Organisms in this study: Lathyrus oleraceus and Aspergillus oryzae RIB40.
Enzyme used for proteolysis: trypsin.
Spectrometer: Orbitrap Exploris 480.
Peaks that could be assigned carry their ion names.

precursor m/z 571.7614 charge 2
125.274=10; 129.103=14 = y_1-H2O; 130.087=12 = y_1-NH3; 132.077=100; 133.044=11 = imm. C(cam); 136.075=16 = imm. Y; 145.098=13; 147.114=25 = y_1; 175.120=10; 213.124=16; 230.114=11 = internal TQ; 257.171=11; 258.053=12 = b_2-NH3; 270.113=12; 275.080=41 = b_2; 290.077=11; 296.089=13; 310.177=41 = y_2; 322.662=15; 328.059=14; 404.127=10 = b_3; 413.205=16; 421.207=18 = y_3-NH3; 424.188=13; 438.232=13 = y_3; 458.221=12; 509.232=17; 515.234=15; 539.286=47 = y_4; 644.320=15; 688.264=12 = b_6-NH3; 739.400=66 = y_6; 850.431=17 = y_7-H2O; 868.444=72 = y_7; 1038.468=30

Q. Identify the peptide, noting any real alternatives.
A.
  NC[Carbamidomethyl]ESLTQYK (prob. 0.99)

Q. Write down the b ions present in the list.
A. b2 and b3.

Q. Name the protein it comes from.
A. DNA, SC012 (AO090012000708, Q2UC76, Aspergillus oryzae), residues 61 to 69.

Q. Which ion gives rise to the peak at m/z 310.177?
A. The peak at m/z 310.177 comes from y_2, that is, the last 2 residues (YK), charge 1+.